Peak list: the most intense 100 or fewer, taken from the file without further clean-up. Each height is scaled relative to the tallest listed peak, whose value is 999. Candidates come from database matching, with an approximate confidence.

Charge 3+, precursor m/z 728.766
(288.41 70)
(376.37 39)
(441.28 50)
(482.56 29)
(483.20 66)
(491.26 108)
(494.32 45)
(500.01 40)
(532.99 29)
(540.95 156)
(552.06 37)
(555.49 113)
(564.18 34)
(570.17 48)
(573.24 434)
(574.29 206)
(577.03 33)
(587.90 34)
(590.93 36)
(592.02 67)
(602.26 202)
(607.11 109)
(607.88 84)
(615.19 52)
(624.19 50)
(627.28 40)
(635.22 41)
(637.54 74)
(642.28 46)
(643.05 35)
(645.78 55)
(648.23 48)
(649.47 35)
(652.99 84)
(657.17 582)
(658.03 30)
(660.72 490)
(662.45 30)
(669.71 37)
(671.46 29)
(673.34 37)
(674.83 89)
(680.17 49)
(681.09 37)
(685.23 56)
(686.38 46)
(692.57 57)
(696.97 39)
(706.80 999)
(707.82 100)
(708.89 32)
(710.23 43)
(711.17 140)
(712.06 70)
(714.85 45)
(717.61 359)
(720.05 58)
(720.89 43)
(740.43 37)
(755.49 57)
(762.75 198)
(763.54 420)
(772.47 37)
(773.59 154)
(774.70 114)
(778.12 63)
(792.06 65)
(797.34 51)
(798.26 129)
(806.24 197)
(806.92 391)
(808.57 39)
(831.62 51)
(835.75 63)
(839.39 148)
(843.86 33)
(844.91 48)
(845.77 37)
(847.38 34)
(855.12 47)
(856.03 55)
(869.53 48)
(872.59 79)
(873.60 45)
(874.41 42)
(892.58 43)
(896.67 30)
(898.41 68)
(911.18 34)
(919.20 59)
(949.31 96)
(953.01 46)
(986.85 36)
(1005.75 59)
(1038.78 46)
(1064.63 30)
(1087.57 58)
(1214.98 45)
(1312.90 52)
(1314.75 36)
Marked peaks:
m/z 288.41: y2 +LR
m/z 573.24: y5 +N[Deamidated]GI
m/z 660.72: y6 +S
m/z 773.59: y7 +L
m/z 872.59: y8 +V
m/z 1312.90: b11
m/z 657.17: b11^2
m/z 706.80: b12^2 +V
m/z 806.92: b14^2 +LS
m/z 949.31: b17^2 +N[Deamidated]GI
m/z 555.49: y5-H2O
m/z 540.95: b9-H2O^2
m/z 574.29: y5 isotope
m/z 873.60: y8 isotope
What it could be:
1) [TMT6plex]-VIQGLGTTVDVVLSN[Deamidated]GILR, fairly high
Modified residues: a TMT 6/10/11-plex tag on the N-terminus and deamidation on N15
Chemical formula: C94[13C]4H171N24[15N]O30
Monoisotopic mass: 2183.2728 Da
Matched intensity: 41%
Protein: Eukaryotic translation initiation factor 5B (PAPYR_201, A0ABQ8UV46)
Taxon: Paratrimastix pyriformis
Neutral mass: 2183.276 Da

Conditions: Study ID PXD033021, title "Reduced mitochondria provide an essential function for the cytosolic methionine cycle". Organism of origin: Paratrimastix pyriformis. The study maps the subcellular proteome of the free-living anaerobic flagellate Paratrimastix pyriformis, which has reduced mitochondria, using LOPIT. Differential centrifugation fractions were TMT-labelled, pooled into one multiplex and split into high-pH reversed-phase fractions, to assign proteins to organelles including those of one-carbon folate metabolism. Sample details: material: cells; tmt channels: differential centrifugation subcellular fractions (LOPIT). Proteolytic enzyme: trypsin. Setup: Orbitrap Fusion, CID. Expect fragment mass errors of up to 0.5 m/z.